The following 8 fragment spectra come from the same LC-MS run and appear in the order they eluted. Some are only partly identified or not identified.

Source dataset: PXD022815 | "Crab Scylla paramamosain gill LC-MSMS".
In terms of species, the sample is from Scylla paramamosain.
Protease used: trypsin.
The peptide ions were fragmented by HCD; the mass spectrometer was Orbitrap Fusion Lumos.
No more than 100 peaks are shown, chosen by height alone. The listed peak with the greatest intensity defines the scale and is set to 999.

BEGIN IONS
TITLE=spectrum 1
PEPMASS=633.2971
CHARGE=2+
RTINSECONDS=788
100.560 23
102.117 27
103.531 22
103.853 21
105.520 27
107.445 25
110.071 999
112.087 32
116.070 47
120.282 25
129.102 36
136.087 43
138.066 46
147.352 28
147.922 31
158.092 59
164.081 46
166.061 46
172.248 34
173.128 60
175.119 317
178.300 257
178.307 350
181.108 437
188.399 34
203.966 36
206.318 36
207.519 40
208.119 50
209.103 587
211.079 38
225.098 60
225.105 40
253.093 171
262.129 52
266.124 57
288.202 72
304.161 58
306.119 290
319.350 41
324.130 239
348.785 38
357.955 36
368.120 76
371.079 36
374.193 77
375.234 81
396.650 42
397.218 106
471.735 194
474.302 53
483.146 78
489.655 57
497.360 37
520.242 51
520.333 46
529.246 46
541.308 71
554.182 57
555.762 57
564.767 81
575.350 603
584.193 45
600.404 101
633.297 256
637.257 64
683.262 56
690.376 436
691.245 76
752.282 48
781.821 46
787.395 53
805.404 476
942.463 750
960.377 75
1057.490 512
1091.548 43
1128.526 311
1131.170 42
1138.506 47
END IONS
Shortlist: {"HADHDDTVSIR": "99%"}
Fragment ions:
175.119  y(1)
288.202  y(2)
375.234  y(3)
474.302  y(4)
575.350  y(5)
690.376  y(6)
805.404  y(7)
942.463  y(8)
471.735  y(8)²⁺
1057.490  y(9)
529.246  y(9)²⁺
1128.526  y(10)
564.767  y(10)²⁺
209.103  b(2)
324.130  b(3)
691.245  b(6)
396.650  b(7)²⁺
158.092  y(1)-NH3
787.395  y(7)-H2O
520.242  y(9)-H2O²⁺
555.762  y(10)-H2O²⁺
306.119  b(3)-H2O
960.377  b(9)-H2O
181.108  a(2)
633.297  precursor²⁺
225.098  int(DH-CO)
253.093  int(DH)
368.120  int(DHD)
483.146  int(DHDD)
110.071  immonium H
112.087  immonium R-NH3

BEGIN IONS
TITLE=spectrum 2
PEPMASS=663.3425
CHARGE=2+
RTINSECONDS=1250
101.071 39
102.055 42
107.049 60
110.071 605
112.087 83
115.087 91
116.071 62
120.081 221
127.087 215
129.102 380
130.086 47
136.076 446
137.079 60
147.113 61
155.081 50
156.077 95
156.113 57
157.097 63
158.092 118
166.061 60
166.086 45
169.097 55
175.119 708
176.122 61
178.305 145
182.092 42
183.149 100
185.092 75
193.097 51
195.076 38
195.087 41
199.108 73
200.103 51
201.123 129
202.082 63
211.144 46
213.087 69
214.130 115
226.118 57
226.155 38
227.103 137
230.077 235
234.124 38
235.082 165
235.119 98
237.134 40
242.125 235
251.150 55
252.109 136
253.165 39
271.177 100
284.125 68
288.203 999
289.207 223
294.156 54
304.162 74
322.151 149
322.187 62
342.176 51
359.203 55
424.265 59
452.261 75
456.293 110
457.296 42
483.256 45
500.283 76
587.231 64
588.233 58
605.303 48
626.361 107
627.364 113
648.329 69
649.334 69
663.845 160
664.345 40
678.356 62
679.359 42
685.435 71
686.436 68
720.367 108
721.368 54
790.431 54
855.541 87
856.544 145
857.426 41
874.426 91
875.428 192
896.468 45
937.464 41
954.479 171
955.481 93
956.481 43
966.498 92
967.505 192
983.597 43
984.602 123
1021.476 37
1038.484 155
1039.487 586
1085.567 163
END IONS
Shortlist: {"[Formyl]-GRPLPEGSTDIR": "70%", "something else": "30%"}
Fragment ions:
175.119  y(1)
288.203  y(2)
648.329  y(6)
874.426  y(8)
242.125  b(2)
452.261  b(4)
678.356  b(6)
1038.484  b(10)
158.092  y(1)-NH3
271.177  y(2)-NH3
322.151  b(3)-NH3
214.130  a(2)
424.265  a(4)
284.125  int(PEG)
587.231  int(PEGSTD)
102.055  immonium E
112.087  immonium R-NH3
176.122  y(1) isotope
289.207  y(2) isotope
679.359  b(6) isotope

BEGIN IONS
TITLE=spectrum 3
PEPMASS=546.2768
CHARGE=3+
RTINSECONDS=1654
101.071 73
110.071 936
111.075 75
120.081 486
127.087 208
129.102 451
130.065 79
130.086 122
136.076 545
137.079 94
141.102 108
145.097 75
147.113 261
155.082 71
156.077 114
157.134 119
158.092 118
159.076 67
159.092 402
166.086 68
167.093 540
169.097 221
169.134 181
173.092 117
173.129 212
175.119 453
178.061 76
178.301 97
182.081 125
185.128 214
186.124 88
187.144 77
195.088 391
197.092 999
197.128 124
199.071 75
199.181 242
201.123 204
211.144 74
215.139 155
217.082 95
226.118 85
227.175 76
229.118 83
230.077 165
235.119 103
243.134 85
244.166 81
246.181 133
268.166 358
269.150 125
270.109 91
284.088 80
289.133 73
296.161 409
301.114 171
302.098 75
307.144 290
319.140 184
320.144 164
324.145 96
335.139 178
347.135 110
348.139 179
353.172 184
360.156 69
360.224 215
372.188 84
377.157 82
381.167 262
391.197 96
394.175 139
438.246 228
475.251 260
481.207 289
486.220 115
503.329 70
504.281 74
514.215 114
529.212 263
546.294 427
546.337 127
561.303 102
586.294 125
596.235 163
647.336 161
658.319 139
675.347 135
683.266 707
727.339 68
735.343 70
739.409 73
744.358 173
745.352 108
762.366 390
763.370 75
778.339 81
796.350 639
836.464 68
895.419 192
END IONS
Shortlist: {"KFDLGNSLDTADNVK": "99%"}
Fragment ions:
147.113  y(1)
246.181  y(2)
360.224  y(3)
475.251  y(4)
647.336  y(6)
391.197  b(3)
504.281  b(4)
561.303  b(5)
675.347  b(6)
129.102  y(1)-H2O
130.086  y(1)-NH3
658.319  b(6)-NH3
745.352  b(7)-NH3
120.081  immonium F

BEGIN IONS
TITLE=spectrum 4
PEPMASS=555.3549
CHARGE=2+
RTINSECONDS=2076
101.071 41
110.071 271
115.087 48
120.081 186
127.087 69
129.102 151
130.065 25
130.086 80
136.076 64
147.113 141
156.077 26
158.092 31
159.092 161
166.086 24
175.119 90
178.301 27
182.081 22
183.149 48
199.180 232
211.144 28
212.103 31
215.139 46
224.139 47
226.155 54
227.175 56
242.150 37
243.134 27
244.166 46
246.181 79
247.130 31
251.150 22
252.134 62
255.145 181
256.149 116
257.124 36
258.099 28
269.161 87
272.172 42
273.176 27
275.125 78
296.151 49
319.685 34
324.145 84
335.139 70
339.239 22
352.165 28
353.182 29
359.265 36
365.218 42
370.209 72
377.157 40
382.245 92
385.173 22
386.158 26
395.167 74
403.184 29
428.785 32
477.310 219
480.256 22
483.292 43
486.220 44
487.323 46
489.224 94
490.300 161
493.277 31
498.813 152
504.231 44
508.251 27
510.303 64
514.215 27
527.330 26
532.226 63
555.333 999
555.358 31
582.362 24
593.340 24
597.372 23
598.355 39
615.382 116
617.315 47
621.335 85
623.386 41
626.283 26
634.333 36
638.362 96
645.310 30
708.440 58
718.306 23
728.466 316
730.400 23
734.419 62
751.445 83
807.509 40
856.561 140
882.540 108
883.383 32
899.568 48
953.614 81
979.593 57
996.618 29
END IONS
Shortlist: {"IPK[Carbamyl]IQQLVK": "85%", "something else": "15%"}
Fragment ions:
147.113  y(1)
246.181  y(2)
359.265  y(3)
487.323  y(4)
244.166  y(4)²⁺
615.382  y(5)
728.466  y(6)
899.568  y(7)
996.618  y(8)
498.813  y(8)²⁺
211.144  b(2)
382.245  b(3)
623.386  b(5)
751.445  b(6)
129.102  y(1)-H2O
130.086  y(1)-NH3
598.355  y(5)-NH3
882.540  y(7)-NH3
979.593  y(8)-NH3
490.300  y(8)-NH3²⁺
365.218  b(3)-NH3
734.419  b(6)-NH3
183.149  a(2)
555.358  precursor²⁺
370.209  int(IQQ)
483.292  int(IQQL)
510.303  int(PK[Carbamyl]IQ)
638.362  int(PK[Carbamyl]IQQ)
101.071  immonium Q

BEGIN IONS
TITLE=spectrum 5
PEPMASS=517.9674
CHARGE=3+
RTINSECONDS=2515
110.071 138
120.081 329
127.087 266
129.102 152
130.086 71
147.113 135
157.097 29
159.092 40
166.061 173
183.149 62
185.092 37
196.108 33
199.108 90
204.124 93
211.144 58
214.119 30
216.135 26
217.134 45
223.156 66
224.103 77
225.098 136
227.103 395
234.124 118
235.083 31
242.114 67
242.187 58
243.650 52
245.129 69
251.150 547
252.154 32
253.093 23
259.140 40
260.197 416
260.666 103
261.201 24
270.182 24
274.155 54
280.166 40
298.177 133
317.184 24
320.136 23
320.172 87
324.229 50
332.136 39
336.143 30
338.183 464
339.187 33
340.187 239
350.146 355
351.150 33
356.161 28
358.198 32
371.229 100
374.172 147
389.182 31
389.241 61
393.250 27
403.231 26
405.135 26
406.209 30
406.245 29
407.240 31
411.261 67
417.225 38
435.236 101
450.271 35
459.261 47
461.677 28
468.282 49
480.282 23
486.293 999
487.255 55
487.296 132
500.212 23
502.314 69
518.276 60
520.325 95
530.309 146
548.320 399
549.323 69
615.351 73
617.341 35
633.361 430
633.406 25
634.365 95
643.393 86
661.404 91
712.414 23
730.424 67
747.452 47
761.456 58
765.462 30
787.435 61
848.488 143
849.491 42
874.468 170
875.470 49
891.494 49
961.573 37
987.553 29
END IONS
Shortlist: {"IHSPILSK[Carbamyl]FPELK": "90%"}
Fragment ions:
147.113  y(1)
260.197  y(2)
389.241  y(3)
486.293  y(4)
243.650  y(4)²⁺
633.361  y(5)
317.184  y(5)²⁺
891.494  y(7)
251.150  b(2)
338.183  b(3)
435.236  b(4)
548.320  b(5)
661.404  b(6)
129.102  y(1)-H2O
130.086  y(1)-NH3
242.187  y(2)-H2O
371.229  y(3)-H2O
468.282  y(4)-H2O
615.351  y(5)-H2O
787.435  y(6)-NH3
874.468  y(7)-NH3
987.553  y(8)-NH3
320.172  b(3)-H2O
417.225  b(4)-H2O
530.309  b(5)-H2O
643.393  b(6)-H2O
730.424  b(7)-H2O
223.156  a(2)
407.240  a(4)
520.325  a(5)
633.406  a(6)
157.097  int(SP-CO)
183.149  int(PI-CO)
185.092  int(SP)
199.108  int(PE-CO)
211.144  int(PI)
217.134  int(FP-CO)
225.098  int(HS)
227.103  int(PE)
245.129  int(FP)
259.140  int(SK[Carbamyl])
280.166  int(SPI-H2O)
298.177  int(SPI)
324.229  int(PIL)
340.187  int(PEL)
356.161  int(FPE-H2O)
374.172  int(FPE)
406.209  int(SK[Carbamyl]F)
411.261  int(SPIL)
487.255  int(FPEL)
110.071  immonium H
120.081  immonium F
252.154  b(2) isotope
261.201  y(2) isotope
339.187  b(3) isotope
487.296  y(4) isotope
549.323  b(5) isotope
634.365  y(5) isotope
875.470  y(7)-NH3 isotope

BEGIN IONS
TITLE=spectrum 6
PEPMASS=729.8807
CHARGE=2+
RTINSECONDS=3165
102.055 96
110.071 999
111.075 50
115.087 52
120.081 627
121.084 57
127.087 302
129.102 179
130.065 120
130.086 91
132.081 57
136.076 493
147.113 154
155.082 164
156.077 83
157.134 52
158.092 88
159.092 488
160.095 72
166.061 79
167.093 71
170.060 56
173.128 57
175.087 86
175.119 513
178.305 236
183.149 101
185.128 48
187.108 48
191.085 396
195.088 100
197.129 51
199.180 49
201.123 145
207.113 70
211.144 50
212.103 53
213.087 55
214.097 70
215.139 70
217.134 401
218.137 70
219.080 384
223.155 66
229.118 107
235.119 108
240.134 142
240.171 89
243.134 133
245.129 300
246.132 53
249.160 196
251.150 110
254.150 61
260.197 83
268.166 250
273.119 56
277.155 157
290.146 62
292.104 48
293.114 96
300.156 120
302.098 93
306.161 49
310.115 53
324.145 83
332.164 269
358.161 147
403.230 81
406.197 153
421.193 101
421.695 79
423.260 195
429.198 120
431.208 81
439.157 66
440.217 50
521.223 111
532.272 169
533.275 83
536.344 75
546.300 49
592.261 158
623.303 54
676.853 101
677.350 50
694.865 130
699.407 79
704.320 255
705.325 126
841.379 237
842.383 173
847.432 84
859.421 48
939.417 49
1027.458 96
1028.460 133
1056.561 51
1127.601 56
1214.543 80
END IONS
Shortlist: {"M[Oxidation]ALADLEYIYIK": "95%"}
Fragment ions:
147.113  y(1)
260.197  y(2)
423.260  y(3)
536.344  y(4)
699.407  y(5)
1056.561  y(8)
1127.601  y(9)
219.080  b(2)
332.164  b(3)
129.102  y(1)-H2O
130.086  y(1)-NH3
155.082  b(2)-CH4SO
268.166  b(3)-CH4SO
859.421  b(8)-CH4SO
191.085  a(2)
102.055  immonium E
136.076  immonium Y

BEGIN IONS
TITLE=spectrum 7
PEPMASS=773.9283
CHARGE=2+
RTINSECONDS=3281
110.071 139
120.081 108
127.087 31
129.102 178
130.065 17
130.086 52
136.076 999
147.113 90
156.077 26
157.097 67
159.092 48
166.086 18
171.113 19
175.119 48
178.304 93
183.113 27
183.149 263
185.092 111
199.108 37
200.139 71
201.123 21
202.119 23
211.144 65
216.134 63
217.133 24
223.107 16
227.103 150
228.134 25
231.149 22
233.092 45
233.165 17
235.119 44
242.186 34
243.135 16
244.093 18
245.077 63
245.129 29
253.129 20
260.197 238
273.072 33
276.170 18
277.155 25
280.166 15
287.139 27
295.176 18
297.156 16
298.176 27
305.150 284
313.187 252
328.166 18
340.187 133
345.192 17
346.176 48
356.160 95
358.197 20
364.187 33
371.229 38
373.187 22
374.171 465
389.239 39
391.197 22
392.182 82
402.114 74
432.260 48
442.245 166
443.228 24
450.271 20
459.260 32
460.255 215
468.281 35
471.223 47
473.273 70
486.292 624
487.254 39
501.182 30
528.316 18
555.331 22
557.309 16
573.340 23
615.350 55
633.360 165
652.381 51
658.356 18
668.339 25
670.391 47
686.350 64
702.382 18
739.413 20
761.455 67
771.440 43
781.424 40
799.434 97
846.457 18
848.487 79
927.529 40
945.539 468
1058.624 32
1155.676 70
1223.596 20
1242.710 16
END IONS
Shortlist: {"[Formyl]-IYSPIPSKFPELK": "90%"}
Fragment ions:
147.113  y(1)
260.197  y(2)
389.239  y(3)
486.292  y(4)
633.360  y(5)
761.455  y(6)
848.487  y(7)
945.539  y(8)
473.273  y(8)²⁺
1058.624  y(9)
1155.676  y(10)
1242.710  y(11)
305.150  b(2)
392.182  b(3)
129.102  y(1)-H2O
130.086  y(1)-NH3
242.186  y(2)-H2O
371.229  y(3)-H2O
468.281  y(4)-H2O
615.350  y(5)-H2O
927.529  y(8)-H2O
287.139  b(2)-H2O
374.171  b(3)-H2O
471.223  b(4)-H2O
277.155  a(2)
364.187  a(3)
157.097  int(SP-CO)
183.149  int(PI-CO)
185.092  int(SP)
199.108  int(PE-CO)
211.144  int(PI)
216.134  int(SK)
217.133  int(FP-CO)
227.103  int(PE)
243.135  int(EL)
245.129  int(FP)
276.170  int(KF)
280.166  int(SPI-H2O)
295.176  int(PSK-H2O)
298.176  int(SPI)
313.187  int(PSK)
340.187  int(PEL)
460.255  int(PSKF)
487.254  int(FPEL)
557.309  int(PSKFP)
670.391  int(PIPSKF)
686.350  int(PSKFPE)
120.081  immonium F
136.076  immonium Y

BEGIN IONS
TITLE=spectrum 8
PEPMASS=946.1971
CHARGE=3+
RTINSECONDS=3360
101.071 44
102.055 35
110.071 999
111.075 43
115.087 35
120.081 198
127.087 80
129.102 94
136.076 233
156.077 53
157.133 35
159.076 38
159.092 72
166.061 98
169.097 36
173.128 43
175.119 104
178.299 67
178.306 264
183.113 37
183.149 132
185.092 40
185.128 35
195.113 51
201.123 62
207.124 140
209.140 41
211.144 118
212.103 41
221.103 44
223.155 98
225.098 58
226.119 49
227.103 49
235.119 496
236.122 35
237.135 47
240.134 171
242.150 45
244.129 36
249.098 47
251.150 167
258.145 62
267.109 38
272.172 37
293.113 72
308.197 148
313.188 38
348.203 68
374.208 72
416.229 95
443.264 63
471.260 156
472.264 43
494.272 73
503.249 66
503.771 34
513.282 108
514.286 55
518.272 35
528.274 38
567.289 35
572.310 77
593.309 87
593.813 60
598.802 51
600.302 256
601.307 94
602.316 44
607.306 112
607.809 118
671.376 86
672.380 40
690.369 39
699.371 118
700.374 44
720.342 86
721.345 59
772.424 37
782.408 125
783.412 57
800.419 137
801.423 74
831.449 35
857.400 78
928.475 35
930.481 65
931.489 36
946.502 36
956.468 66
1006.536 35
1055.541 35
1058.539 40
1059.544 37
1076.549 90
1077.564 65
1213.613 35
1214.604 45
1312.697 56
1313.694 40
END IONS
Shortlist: none found